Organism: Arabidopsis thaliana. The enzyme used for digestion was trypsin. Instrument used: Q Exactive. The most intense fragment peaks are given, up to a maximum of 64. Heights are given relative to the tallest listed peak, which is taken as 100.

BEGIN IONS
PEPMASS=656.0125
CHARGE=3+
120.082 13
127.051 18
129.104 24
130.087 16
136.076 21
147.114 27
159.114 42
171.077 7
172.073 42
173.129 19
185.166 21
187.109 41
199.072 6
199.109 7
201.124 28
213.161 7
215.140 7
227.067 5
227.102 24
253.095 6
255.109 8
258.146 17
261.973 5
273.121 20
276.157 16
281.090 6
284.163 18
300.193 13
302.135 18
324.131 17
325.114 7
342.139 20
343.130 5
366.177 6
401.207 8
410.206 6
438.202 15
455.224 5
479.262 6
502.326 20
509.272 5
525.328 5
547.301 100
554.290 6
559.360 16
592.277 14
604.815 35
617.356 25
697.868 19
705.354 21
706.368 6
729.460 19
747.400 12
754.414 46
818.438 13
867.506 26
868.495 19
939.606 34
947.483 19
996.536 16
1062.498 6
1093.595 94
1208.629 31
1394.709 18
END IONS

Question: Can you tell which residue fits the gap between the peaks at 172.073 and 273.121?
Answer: The gap amounts to 101.048; the matching residue is threonine (T) at residue mass 101.048.

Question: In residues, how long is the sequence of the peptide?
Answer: 18 residues.

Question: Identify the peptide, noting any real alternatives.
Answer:
  GNTSLVSVDPEIHDLIEK: very strong

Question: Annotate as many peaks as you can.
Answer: 547.301 y9 2+ | 1093.595 y9 | 754.414 y6 | 172.073 b2 | 159.114 int(VS-CO) | 187.109 int(VS) | 604.815 y10 2+ | 1208.629 y10 | 201.124 int(SL) | 147.114 y1 | 867.506 y7 | 617.356 y5 | 129.104 y1-H2O | 227.102 int(PE) | 185.166 int(LV-CO) | 502.326 y4 | 342.139 b4-H2O | 273.121 b3 | 697.868 y12 2+ | 173.129 int(SL-CO) | 302.135 int(SVD) | 258.146 y2-H2O | 996.536 y8 | 130.087 y1-NH3 | 276.157 y2 | 592.277 int(PEIHD) | 300.193 int(SLV) | 747.400 y13 2+ | 401.207 int(VSVD) | 255.109 b3-H2O | 213.161 int(LV) | 199.109 int(PE-CO) | 253.095 int(HD) | 479.262 int(IHDL) | 366.177 int(IHD) | 343.130 b4-NH3 | 455.224 b5-H2O

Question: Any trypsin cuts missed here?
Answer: No site was missed.